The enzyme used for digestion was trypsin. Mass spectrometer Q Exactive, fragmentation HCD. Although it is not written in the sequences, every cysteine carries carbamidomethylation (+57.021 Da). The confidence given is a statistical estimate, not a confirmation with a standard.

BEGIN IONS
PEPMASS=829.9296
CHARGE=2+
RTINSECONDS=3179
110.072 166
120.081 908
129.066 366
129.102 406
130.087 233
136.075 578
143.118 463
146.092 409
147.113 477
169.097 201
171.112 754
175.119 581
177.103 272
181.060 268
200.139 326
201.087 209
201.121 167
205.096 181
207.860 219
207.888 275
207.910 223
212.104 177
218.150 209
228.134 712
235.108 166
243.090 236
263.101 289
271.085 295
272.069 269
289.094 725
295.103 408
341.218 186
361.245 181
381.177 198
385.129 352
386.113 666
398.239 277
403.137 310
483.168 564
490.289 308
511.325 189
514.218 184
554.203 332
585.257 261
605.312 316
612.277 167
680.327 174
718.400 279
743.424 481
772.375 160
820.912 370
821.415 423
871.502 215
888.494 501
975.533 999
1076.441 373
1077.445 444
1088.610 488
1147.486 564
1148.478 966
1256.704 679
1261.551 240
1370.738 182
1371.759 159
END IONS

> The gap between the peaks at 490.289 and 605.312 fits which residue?
A difference of 115.023 is observed; it matches aspartate (D), residue mass 115.027.

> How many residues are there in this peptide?
15 residues.

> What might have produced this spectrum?
#1 QCNPALSGLIDETLK (confidence 99%)

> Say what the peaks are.
y1-H2O = 129.10; y1-NH3 = 130.09; y1 = 147.11; b2-H2O = 271.09; b2-NH3 = 272.07; b2 = 289.09; y3 = 361.25; b3-H2O = 385.13; b3-NH3 = 386.11; b3 = 403.14; b4-NH3 = 483.17; y4 = 490.29; b5-NH3 = 554.20; y5 = 605.31; y6 = 718.40; precursor-H2O^2 = 820.91; precursor-NH3^2 = 821.42; y8 = 888.49; y9 = 975.53; y10 = 1088.61; y12 = 1256.70; y13 = 1370.74

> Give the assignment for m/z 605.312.
The ion y5 gives the peak at m/z 605.312; it corresponds to the last 5 residues (DETLK), charge 1+.

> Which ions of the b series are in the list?
b2 and b3.